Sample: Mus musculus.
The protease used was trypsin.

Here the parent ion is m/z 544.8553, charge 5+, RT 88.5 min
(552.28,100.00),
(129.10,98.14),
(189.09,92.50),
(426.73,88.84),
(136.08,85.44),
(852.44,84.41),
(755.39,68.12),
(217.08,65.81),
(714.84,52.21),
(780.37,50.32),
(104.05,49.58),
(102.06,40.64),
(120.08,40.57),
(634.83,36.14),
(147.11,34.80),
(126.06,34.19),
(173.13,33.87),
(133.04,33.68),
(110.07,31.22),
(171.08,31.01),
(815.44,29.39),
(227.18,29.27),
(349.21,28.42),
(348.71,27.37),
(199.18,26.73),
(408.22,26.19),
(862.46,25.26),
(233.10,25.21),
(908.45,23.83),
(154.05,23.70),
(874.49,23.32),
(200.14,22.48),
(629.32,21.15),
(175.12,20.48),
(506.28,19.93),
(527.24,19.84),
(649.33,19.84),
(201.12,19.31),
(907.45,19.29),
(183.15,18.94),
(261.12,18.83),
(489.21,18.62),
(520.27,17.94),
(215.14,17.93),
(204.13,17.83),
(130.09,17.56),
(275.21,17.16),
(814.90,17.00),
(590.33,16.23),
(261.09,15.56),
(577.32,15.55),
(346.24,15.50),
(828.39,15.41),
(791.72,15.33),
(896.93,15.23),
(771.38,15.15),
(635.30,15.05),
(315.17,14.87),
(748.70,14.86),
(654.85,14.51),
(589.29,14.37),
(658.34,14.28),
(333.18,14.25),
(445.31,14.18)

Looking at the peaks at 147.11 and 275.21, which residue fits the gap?
Taking the difference yields 128.10, in agreement with lysine (K), residue mass 128.09.

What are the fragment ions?
y1	147.11
y2	275.21
y3	346.24
y4	445.31
y8	874.49
y9²⁺	506.28
y11²⁺	577.32
y12²⁺	634.83
y13²⁺	714.84
y14²⁺	771.38
y15²⁺	814.90
y20³⁺	748.70
y21³⁺	791.72
b2	217.08
y1-H2O	129.10
y1-NH3	130.09
a2	189.09
immonium E	102.06
immonium M	104.05
immonium H	110.07
immonium C(cam)	133.04
immonium Y	136.08

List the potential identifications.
{"SEMEMAHLYSLC(cam)DAAHAQTEVAKK": "99%"}
Probable co-eluting peptide: KYPYPMPPLPDEGK, 3+, precursor 544.61. Ions: y2 204.13, y3 333.18, b4 552.28, y6 658.34, y7 755.39, b6 780.37, y8 852.44